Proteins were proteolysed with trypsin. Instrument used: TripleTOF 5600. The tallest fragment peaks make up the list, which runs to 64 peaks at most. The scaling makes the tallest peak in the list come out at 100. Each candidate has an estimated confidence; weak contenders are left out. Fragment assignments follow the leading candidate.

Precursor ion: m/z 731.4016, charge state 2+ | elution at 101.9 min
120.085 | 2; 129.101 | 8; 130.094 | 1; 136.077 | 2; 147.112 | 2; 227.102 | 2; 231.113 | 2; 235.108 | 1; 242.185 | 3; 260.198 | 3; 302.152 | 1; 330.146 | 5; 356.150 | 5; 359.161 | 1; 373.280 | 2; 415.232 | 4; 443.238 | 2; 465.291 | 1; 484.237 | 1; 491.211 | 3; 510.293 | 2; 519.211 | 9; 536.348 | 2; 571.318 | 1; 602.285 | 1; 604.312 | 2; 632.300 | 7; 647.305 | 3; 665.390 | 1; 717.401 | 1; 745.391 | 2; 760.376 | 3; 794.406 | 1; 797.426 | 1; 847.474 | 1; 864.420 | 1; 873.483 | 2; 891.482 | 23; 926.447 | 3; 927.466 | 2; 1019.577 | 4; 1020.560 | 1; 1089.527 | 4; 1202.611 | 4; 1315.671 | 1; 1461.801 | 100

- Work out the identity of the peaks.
  147.112: y1 +K | 260.198: y2 +L | 373.280: y3 +I | 536.348: y4 +Y | 665.390: y5 +E | 891.482: y7 +PE | 1019.577: y8 +K | 510.293: y8++ | 330.146: b3 +[Gln->pyro-Glu]-QFA | 443.238: b4 +L | 571.318: b5 +K | 797.426: b7 +PE | 926.447: b8 +E | 1089.527: b9 +Y | 1202.611: b10 +I | 1315.671: b11 +L | 129.101: y1-H2O | 242.185: y2-H2O | 873.483: y7-H2O | 231.113: a2 | 302.152: a3 | 415.232: a4 | 1461.801: prec | 519.211: internal-PEEY | 136.077: immonium Y

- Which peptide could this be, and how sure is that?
  - [Gln->pyro-Glu]-QFALKPEEYILK [0.99]

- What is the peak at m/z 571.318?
  Assignment for m/z 571.318: b5, i.e. the first 5 residues (QFALK), charge 1+.

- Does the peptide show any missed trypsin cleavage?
  None were missed.

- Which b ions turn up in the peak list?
  b3, b4, b5, b7, b8, b9, b10 and b11.